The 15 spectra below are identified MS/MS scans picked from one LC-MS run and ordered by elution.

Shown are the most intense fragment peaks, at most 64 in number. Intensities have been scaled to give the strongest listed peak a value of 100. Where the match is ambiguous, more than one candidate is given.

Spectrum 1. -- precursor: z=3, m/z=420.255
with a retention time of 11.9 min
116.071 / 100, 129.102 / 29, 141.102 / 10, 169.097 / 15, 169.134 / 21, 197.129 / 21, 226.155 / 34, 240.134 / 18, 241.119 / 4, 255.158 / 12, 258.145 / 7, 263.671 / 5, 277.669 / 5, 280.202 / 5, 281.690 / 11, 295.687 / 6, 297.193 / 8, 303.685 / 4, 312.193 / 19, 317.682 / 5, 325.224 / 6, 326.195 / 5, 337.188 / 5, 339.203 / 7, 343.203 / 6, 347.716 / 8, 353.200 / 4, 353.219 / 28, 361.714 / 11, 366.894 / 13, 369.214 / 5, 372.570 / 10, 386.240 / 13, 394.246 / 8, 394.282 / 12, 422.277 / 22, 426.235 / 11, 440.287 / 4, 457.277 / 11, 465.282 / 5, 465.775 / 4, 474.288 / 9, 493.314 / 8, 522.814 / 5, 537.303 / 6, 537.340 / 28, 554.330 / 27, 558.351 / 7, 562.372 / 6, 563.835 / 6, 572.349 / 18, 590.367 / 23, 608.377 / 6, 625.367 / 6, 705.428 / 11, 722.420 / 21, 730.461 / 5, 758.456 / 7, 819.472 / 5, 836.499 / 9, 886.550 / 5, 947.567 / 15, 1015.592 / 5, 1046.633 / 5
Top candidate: KEKPAPAPKPVP, probability 99%
Mods: none
Monoisotopic mass: 1257.7445 Da
Species: Physcomitrium patens
Peak identities: 116.071 y1, 141.102 int PA-CO, 169.097 int PA, 197.129 y2-H2O, 226.155 int KP, 240.134 b2-H2O, 241.119 b2-NH3, 258.145 b2, 277.669 b5++, 297.193 int KPA, 312.193 y3, 317.682 b6-NH3++, 325.224 int KPV, 326.195 b6++, 337.188 int PAPA, 353.200 b7-NH3++, 353.219 y7++, 361.714 b7++, 369.214 b3-NH3, 386.240 b3, 394.246 int KPAP, 422.277 y4-H2O, 426.235 int EKPA, 440.287 y4, 465.282 b4-H2O, 465.775 b9-NH3++, 474.288 b9++, 522.814 b10++, 537.303 b5-NH3, 537.340 y5, 554.330 b5, 563.835 b11-NH3++, 572.349 b11++, 590.367 int PAPKPV, 608.377 y6, 705.428 y7, 722.420 b7, 819.472 b8, 947.567 b9

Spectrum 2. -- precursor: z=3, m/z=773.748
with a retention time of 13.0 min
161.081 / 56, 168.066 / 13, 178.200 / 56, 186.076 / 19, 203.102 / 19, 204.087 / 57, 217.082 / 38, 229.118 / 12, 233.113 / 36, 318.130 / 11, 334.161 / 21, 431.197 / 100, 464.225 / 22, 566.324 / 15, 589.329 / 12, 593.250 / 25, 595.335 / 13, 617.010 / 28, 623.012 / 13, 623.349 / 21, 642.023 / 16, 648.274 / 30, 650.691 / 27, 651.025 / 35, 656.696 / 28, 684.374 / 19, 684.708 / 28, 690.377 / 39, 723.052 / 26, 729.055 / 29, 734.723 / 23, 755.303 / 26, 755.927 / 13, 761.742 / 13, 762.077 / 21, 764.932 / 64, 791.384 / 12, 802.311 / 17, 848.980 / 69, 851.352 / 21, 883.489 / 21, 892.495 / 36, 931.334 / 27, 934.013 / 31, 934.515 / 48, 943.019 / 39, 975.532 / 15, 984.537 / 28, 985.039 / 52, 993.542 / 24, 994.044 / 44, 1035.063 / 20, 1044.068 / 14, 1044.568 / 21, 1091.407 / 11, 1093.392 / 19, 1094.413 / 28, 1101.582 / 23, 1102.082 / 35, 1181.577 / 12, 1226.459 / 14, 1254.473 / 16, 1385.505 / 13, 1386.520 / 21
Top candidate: TKIKEKLPGHHSTAPASTTTDV, probability 90%
Mods: none
Monoisotopic mass: 2318.2230 Da
Species: Physcomitrium patens
Peak identities: 233.113 y2, 318.130 int TTD, 334.161 y3, 755.927 b14-H2O++, 764.932 b14++, 791.384 y8, 848.980 b16++, 883.489 b17-H2O++, 892.495 b17++, 934.013 b18-H2O++, 934.515 b18-H2O++ isotope, 943.019 b18++, 984.537 b19-H2O++, 985.039 b19-H2O++ isotope, 993.542 b19++, 994.044 b19++ isotope, 1035.063 b20-H2O++, 1044.068 b20++, 1044.568 b20++ isotope, 1101.582 b21++, 1102.082 b21++ isotope

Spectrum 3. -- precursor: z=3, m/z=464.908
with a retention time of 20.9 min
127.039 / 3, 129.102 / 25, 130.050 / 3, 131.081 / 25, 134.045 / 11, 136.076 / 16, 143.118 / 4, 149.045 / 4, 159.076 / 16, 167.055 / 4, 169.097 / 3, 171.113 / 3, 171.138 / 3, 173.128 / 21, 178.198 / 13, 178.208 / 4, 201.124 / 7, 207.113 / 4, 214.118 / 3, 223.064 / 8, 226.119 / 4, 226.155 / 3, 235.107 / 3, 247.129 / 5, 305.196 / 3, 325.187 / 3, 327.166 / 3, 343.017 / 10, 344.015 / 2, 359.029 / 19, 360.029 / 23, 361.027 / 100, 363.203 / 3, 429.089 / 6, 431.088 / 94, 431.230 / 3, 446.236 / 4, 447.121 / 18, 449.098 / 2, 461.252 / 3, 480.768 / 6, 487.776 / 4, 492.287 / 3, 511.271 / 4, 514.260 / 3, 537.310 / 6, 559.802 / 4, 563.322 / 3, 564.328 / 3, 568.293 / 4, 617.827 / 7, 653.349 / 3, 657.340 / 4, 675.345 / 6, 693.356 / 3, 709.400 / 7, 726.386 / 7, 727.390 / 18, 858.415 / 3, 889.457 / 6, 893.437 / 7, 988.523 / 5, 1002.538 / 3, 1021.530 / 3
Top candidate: SAVNKGEKQGFLD, probability 90%
Mods: none
Monoisotopic mass: 1391.7045 Da
Species: Physcomitrium patens
Peak identities: 131.081 a2, 134.045 y1, 159.076 b2, 247.129 y2, 511.271 y9++, 568.293 y10++, 617.827 y11++, 653.349 y12++, 893.437 y8, 1021.530 y9

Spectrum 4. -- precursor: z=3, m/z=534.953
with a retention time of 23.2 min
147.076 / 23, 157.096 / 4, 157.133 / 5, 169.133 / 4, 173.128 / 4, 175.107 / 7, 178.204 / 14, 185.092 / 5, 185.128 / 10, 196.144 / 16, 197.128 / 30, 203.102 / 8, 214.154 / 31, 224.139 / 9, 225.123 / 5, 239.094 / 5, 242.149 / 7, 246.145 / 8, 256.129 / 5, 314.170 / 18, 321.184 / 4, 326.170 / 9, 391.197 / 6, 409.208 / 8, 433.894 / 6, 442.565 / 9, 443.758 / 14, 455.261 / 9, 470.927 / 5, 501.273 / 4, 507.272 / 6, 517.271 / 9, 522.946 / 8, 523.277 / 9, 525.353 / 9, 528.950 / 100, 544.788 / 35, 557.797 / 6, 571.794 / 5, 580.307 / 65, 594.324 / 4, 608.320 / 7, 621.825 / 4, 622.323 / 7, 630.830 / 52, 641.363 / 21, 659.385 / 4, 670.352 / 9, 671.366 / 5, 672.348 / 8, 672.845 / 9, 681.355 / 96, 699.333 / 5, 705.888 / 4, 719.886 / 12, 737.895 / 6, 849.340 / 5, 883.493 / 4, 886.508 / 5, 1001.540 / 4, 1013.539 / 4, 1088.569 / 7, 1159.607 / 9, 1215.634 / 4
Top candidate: QITTASDNLRKEVQ, probability 99%
Mods: none
Monoisotopic mass: 1601.8373 Da
Species: Physcomitrium patens
Peak identities: 147.076 y1, 175.107 int TT-CO, 185.092 int TT-H2O, 203.102 int TT, 214.154 a2, 224.139 b2-H2O, 225.123 b2-NH3, 242.149 b2, 246.145 y2, 326.170 b3-NH3, 443.758 y7++, 501.273 y8++, 528.950 precursor-H2O+++, 544.788 y9++, 571.794 y10-NH3++, 580.307 y10++, 621.825 y11-H2O++, 622.323 y11-NH3++, 630.830 y11++, 659.385 y5, 670.352 b12-H2O++, 672.348 y12-H2O++, 672.845 y12-NH3++, 681.355 y12++, 699.333 b7-H2O, 719.886 b13-H2O++, 737.895 y13++, 886.508 y7, 1001.540 y8, 1088.569 y9, 1159.607 y10

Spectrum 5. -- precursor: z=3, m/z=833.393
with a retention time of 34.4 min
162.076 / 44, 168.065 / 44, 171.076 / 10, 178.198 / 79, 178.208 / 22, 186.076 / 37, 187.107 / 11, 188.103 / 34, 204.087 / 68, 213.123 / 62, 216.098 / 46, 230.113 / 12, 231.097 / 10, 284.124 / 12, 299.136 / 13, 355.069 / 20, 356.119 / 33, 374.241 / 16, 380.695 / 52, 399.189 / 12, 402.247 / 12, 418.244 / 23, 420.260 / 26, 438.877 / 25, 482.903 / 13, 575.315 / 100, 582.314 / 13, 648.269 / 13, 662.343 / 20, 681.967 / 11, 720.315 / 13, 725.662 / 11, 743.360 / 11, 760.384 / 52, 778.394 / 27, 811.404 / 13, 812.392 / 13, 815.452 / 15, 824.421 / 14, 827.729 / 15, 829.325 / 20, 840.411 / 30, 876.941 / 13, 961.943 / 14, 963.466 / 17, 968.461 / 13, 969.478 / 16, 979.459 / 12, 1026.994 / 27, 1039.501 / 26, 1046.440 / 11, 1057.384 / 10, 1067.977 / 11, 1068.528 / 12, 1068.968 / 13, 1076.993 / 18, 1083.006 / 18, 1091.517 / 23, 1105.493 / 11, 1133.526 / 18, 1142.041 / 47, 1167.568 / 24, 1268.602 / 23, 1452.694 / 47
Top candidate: NTTEDNATEKNIQAQSDYTKNL, probability 90%
Mods: none
Monoisotopic mass: 2497.1569 Da
Species: Physcomitrium patens
Peak identities: 188.103 a2, 216.098 b2, 299.136 b3-H2O, 374.241 y3, 829.325 b8-H2O, 840.411 y7, 876.941 y15++, 968.461 y8, 969.478 y17++, 1026.994 y18++, 1039.501 y9, 1083.006 y19-NH3++, 1091.517 y19++, 1133.526 y20-NH3++, 1142.041 y20++, 1167.568 y10

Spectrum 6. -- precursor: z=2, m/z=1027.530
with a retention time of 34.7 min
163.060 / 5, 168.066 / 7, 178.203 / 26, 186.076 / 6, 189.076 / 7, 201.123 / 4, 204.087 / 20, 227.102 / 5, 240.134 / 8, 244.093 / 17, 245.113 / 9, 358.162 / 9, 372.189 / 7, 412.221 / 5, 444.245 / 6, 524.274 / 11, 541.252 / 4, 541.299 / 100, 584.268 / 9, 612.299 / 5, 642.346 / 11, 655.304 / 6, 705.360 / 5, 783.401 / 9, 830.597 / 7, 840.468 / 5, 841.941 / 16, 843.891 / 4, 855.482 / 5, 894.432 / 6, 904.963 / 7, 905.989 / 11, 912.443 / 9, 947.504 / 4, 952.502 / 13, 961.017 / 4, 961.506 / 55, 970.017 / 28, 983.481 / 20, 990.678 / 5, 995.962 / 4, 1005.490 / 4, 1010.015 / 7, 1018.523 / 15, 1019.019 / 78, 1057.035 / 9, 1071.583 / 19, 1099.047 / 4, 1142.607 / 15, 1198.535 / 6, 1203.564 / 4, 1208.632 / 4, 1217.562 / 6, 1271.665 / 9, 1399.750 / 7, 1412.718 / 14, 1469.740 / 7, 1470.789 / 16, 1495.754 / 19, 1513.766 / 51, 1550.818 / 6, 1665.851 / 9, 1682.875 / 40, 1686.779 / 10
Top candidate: DQKPDAKEAPKGFTPPTLN, probability 99%
Mods: none
Monoisotopic mass: 2053.0480 Da
Species: Physcomitrium patens
Peak identities: 244.093 b2, 372.189 b3, 412.221 int KPDA, 444.245 y4, 524.274 y5-NH3, 541.299 y5, 584.268 b5, 612.299 int PDAKEA, 642.346 y6, 655.304 b6, 783.401 b7, 841.941 y16++, 894.432 b8-H2O, 904.963 b17++, 905.989 y17++, 912.443 b8, 952.502 b18-H2O++, 961.017 y18-H2O++, 961.506 b18++, 970.017 y18++, 983.481 b9, 1018.523 precursor-H2O++, 1019.019 precursor-NH3++, 1071.583 y10, 1208.632 b11, 1271.665 y12, 1399.750 y13, 1412.718 b13, 1470.789 y14, 1495.754 b14-H2O, 1513.766 b14, 1665.851 y16-NH3, 1682.875 y16

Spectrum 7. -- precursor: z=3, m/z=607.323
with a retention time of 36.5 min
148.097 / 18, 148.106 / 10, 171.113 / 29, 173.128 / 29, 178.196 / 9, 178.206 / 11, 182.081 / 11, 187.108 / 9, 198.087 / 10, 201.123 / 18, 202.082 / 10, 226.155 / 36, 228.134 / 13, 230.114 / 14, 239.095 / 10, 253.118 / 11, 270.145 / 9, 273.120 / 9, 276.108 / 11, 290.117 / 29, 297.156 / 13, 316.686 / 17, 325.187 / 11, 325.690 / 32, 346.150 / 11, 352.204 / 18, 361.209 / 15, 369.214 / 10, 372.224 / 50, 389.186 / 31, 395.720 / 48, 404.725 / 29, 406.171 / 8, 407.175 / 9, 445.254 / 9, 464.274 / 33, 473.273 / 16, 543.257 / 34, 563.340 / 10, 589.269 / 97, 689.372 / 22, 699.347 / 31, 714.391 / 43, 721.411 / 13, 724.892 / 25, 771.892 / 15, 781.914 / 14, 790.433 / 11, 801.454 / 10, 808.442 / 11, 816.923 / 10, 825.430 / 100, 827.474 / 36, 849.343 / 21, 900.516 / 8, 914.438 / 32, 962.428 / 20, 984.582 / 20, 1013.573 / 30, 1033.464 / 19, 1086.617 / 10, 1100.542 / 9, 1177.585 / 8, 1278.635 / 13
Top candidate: AVSNAYQSVKEAVTPKQ, probability 99%
Mods: none
Monoisotopic mass: 1818.9476 Da
Peak identities: 171.113 b2, 228.134 y4-H2O++, 273.120 int SNA, 369.214 int AVTP, 372.224 y3, 473.273 y4, 689.372 y12++, 724.892 y13++, 781.914 y14++, 816.923 y15-NH3++, 825.430 y15++, 900.516 y8, 1086.617 y10, 1177.585 b11
Likely interfering peptide: VRAHVSASVNTPHADFL (3+, m/z 607.65): 464.274 b4, 563.340 b5, 699.347 y6, 721.411 b7, 808.442 b8, 914.438 y8, 1100.542 y10

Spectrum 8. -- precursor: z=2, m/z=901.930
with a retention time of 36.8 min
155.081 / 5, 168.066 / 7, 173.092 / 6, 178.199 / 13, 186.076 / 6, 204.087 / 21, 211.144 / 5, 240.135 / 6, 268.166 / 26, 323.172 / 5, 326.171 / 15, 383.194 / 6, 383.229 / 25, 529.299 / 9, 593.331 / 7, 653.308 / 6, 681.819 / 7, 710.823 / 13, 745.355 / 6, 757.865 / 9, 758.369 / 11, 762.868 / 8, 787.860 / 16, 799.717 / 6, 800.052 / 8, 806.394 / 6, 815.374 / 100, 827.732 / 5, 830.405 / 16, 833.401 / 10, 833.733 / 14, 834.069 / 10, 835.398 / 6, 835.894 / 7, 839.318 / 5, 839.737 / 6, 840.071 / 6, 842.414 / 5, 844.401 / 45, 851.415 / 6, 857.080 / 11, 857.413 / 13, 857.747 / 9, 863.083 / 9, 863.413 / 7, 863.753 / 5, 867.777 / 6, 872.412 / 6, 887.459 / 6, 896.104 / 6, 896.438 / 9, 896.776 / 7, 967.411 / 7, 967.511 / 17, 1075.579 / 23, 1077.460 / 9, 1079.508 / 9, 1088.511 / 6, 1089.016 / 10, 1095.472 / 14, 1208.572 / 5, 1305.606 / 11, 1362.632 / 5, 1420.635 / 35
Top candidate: VDDQEHDKQPLDPGLP, probability 90%
Mods: none
Monoisotopic mass: 1801.8483 Da
Species: Physcomitrium patens
Peak identities: 211.144 y2-H2O, 268.166 y3-H2O, 326.171 int PLD, 383.194 int LDPG, 383.229 y4, 593.331 y6-H2O, 653.308 b11++, 710.823 b12++, 787.860 b14++, 835.398 b15-H2O++, 835.894 b15-NH3++, 839.318 b7, 844.401 b15++, 967.411 b8, 1077.460 b9-H2O, 1095.472 b9, 1305.606 b11, 1420.635 b12

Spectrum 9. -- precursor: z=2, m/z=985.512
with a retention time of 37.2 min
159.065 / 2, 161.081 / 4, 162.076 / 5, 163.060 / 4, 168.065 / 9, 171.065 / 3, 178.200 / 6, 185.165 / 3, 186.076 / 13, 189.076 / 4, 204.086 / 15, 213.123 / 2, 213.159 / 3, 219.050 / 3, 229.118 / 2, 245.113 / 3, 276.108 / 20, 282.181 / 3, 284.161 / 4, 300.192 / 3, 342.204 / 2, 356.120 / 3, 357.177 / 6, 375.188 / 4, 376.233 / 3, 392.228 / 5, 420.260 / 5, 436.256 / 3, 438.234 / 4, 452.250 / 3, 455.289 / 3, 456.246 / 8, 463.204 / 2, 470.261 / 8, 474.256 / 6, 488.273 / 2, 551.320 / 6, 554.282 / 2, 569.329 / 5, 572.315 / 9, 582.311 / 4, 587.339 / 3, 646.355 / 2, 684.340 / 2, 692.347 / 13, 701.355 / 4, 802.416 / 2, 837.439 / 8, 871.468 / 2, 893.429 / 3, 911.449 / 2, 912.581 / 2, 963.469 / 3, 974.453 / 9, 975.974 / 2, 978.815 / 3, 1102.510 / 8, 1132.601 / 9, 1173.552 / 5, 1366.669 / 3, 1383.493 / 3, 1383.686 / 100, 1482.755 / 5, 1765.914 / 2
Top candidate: VISSTVPLAQGSEEPVSNR, probability 99%
Mods: none
Monoisotopic mass: 1969.0116 Da
Species: Physcomitrium patens
Peak identities: 185.165 a2, 213.159 b2, 282.181 b3-H2O, 284.161 int PVS, 300.192 b3, 375.188 int SSTV, 470.261 b5-H2O, 488.273 b5, 569.329 b6-H2O, 572.315 y5, 587.339 b6, 692.347 y13++, 701.355 y6, 974.453 y9, 1102.510 y10, 1173.552 y11, 1366.669 y13-NH3, 1383.686 y13, 1482.755 y14

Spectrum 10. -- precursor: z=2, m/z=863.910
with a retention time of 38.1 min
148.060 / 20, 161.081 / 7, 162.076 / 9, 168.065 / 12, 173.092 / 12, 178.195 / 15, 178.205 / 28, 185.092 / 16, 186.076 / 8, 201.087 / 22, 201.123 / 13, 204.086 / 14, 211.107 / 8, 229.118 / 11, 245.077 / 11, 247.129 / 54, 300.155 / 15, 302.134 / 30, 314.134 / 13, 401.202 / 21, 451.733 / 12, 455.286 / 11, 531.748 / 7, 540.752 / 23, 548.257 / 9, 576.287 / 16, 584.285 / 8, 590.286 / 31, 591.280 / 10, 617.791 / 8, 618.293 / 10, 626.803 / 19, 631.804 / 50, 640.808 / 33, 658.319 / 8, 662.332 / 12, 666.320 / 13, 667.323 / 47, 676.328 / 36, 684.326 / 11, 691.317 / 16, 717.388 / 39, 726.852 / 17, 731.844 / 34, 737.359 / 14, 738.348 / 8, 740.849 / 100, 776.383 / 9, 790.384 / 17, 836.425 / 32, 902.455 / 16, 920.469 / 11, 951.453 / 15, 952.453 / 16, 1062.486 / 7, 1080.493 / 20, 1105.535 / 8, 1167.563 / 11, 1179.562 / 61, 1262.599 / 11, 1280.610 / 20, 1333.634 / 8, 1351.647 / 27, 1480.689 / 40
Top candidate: [+42.0106]-AAEKSHAVDEVTAEVE, probability 99%
Mods: acetylation on the N-terminus
Monoisotopic mass: 1725.8057 Da
Species: Physcomitrium patens
Peak identities: 148.060 y1, 173.092 int TA, 185.092 b2, 201.087 int AE, 201.123 int VT, 229.118 y2-H2O, 245.077 int DE, 247.129 y2, 300.155 int AEV, 302.134 int TAE, 314.134 b3, 401.202 int EVTA, 531.748 b10-H2O++, 540.752 b10++, 548.257 y5, 590.286 b11++, 631.804 b12-H2O++, 640.808 b12++, 666.320 b6, 667.323 b13-H2O++, 676.328 b13++, 731.844 b14-H2O++, 737.359 b7, 740.849 b14++, 790.384 b15++, 836.425 b8, 951.453 b9, 952.453 b9 isotope, 1062.486 b10-H2O, 1080.493 b10, 1179.562 b11, 1262.599 b12-H2O, 1280.610 b12, 1333.634 b13-H2O, 1351.647 b13, 1480.689 b14

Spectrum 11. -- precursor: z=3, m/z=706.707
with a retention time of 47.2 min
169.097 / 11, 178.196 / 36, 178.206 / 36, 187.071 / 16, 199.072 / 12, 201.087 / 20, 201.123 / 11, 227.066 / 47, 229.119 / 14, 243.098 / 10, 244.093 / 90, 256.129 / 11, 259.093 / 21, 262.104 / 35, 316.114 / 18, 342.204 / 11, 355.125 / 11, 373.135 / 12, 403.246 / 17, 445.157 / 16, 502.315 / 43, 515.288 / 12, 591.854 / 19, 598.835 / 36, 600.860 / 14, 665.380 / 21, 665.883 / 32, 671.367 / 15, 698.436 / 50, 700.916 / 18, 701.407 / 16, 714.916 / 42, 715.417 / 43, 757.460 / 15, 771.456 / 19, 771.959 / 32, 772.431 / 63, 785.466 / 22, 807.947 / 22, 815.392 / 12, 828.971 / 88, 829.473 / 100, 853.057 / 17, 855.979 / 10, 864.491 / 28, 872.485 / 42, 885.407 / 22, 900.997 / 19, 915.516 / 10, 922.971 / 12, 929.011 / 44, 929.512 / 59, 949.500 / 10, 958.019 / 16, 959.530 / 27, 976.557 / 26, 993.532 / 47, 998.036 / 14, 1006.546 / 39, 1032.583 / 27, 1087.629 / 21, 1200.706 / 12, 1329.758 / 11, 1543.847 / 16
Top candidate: FVRVPVSSSKIEVIDAEEN, probability 99%
Mods: none
Monoisotopic mass: 2117.1004 Da
Species: Physcomitrium patens
Peak identities: 187.071 int DA, 201.087 int AE, 201.123 int EV-CO, 229.119 int EV, 244.093 y2-H2O, 259.093 int EE, 262.104 y2, 316.114 int DAE, 342.204 int IEV, 373.135 y3-H2O, 403.246 b3, 445.157 y4-NH3, 502.315 b4, 591.854 b11-H2O++, 600.860 b11++, 665.380 b12++, 665.883 b12++ isotope, 698.436 b6, 714.916 b13++, 715.417 b13++ isotope, 771.456 b14++, 771.959 b14++ isotope, 785.466 b7, 828.971 b15++, 829.473 b15++ isotope, 855.979 b16-NH3++, 864.491 b16++, 929.011 b17++, 929.512 b17++ isotope, 959.530 b9, 993.532 b18++, 1087.629 b10, 1200.706 b11, 1329.758 b12

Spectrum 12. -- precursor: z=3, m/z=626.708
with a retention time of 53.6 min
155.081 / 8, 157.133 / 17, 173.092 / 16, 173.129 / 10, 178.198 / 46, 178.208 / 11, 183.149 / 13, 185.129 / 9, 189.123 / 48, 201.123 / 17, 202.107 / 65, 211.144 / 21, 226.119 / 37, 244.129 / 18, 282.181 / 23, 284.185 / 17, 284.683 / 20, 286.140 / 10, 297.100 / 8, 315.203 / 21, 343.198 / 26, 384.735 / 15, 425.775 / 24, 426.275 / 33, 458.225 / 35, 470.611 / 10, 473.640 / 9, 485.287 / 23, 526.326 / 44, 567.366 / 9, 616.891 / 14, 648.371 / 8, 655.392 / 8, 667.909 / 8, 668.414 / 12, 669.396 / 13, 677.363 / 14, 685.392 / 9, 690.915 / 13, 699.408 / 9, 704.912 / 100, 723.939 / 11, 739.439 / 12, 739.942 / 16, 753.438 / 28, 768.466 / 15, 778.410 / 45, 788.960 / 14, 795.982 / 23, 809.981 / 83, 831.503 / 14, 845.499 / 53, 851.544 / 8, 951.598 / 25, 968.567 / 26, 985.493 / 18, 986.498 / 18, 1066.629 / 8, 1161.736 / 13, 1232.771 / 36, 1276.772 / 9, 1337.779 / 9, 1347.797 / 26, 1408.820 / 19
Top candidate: ATAVDPKKGTVGVIAPLAIG, probability 90%
Mods: none
Monoisotopic mass: 1877.0986 Da
Peak identities: 155.081 b2-H2O, 173.092 b2, 189.123 y2, 226.119 b3-H2O, 244.129 b3, 282.181 int IAP, 286.140 int AVD, 315.203 a4, 343.198 b4, 458.225 b5, 669.396 b14++, 704.912 b15++, 753.438 b16++, 768.466 y16++, 809.981 b17++, 845.499 b18++, 1337.779 b14, 1408.820 b15

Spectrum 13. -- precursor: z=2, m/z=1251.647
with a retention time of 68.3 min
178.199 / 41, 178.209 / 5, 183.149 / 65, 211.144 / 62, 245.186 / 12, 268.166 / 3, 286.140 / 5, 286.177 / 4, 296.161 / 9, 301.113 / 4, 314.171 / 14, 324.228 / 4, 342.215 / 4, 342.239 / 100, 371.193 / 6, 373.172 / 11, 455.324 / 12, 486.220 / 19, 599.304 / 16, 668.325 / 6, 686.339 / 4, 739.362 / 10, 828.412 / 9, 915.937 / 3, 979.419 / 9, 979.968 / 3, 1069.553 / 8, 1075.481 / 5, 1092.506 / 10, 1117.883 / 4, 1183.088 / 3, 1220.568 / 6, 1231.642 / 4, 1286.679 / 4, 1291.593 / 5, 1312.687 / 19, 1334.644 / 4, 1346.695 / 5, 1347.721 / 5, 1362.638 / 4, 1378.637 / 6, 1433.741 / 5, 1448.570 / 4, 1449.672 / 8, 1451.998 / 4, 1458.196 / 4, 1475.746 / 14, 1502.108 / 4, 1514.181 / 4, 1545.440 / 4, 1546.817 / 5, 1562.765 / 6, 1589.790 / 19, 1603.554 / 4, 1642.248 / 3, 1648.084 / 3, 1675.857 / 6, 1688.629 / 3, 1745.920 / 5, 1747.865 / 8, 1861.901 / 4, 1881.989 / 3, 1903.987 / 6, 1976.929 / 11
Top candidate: [+42.0106]-ASIGDISAAQLSRYNGTNDALPIL, probability 99%
Mods: acetylation on the N-terminus
Monoisotopic mass: 2501.2762 Da
Species: Physcomitrium patens
Peak identities: 183.149 int LP-CO, 211.144 int LP, 245.186 y2, 286.140 int IGD, 286.177 a3, 296.161 b3-H2O, 301.113 int NDA, 314.171 b3, 324.228 y3-H2O, 342.239 y3, 371.193 b4, 373.172 int SIGD, 455.324 y4, 486.220 b5, 599.304 b6, 668.325 b7-H2O, 686.339 b7, 739.362 b8-H2O, 828.412 b9, 979.968 b19-H2O++, 1069.553 b11, 1312.687 b13, 1433.741 y13, 1475.746 b14, 1546.817 y14, 1589.790 b15, 1745.920 y16, 1747.865 b17, 1861.901 b18, 1903.987 y18, 1976.929 b19

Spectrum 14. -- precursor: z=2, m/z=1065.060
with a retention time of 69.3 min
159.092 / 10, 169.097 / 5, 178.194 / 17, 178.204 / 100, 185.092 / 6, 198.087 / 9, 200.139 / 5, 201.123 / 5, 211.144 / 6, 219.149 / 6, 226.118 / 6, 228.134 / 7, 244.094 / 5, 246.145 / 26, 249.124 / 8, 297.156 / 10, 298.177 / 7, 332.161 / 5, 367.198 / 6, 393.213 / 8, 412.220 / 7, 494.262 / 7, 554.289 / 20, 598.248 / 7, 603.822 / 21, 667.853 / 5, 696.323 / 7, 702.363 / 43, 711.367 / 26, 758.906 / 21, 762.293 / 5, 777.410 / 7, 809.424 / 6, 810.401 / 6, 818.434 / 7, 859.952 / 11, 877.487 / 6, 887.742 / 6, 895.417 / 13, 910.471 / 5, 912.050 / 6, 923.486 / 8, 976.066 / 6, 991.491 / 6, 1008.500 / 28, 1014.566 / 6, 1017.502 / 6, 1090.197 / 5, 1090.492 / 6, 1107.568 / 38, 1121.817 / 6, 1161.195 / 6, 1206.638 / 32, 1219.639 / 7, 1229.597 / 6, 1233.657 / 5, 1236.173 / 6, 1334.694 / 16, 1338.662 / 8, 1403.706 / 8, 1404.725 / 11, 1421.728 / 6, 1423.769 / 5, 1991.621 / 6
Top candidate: SPLPDADAQIVVQSLTTFVQ, probability 98%
Mods: none
Monoisotopic mass: 2128.1052 Da
Species: Physcomitrium patens
Peak identities: 185.092 b2, 228.134 y2-H2O, 246.145 y2, 298.177 b3, 393.213 y3, 494.262 y4, 598.248 int PDADAQ, 696.323 b7, 777.410 y7-H2O, 895.417 b9, 923.486 y8, 1008.500 b10, 1107.568 b11, 1206.638 b12, 1334.694 b13, 1403.706 b14-H2O, 1421.728 b14

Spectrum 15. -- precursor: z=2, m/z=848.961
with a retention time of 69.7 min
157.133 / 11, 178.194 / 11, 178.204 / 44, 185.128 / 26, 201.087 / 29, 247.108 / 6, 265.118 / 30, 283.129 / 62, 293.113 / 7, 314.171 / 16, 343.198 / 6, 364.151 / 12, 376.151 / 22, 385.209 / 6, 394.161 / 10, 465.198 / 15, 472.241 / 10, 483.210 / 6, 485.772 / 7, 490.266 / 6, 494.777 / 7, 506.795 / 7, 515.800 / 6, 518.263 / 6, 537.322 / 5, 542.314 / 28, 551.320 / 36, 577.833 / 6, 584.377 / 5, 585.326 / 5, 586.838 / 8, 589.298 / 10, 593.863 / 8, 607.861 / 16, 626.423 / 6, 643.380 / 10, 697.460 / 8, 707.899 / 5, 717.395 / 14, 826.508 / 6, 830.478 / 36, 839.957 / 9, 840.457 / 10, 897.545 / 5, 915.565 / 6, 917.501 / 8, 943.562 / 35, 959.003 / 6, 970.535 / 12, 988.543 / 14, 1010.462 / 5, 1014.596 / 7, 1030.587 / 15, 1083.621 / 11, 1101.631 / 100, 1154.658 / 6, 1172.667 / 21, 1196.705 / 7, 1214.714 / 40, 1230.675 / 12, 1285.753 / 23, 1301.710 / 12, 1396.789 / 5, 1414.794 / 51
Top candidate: IAEGFAKIISAIAEYT, probability 99%
Mods: none
Monoisotopic mass: 1695.9083 Da
Species: Physcomitrium patens
Peak identities: 157.133 a2, 185.128 b2, 201.087 int AE, 265.118 y2-H2O, 283.129 y2, 293.113 int EY, 314.171 b3, 343.198 int SAIA, 364.151 int AEY, 385.209 int AIAE, 394.161 y3-H2O, 465.198 y4-H2O, 483.210 y4, 490.266 a5, 506.795 b10-H2O++, 515.800 b10++, 518.263 b5, 542.314 b11-H2O++, 551.320 b11++, 589.298 b6, 607.861 b12++, 643.380 b13++, 707.899 b14++, 717.395 b7, 830.478 b8, 839.957 precursor-H2O++, 840.457 precursor-H2O++ isotope, 915.565 a9, 943.562 b9, 1030.587 b10, 1083.621 b11-H2O, 1101.631 b11, 1196.705 b12-H2O, 1214.714 b12, 1285.753 b13, 1396.789 b14-H2O, 1414.794 b14

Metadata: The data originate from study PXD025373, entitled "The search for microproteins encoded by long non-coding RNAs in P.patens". Organism(s): Physcomitrium patens. Endogenous peptide extraction as described previously; LC-MS/MS on a Q Exactive HF. Recorded for this sample: material: gametophore; extract: endogenous peptides. Protease: none. Note that the data were acquired on Q Exactive HF with HCD fragmentation.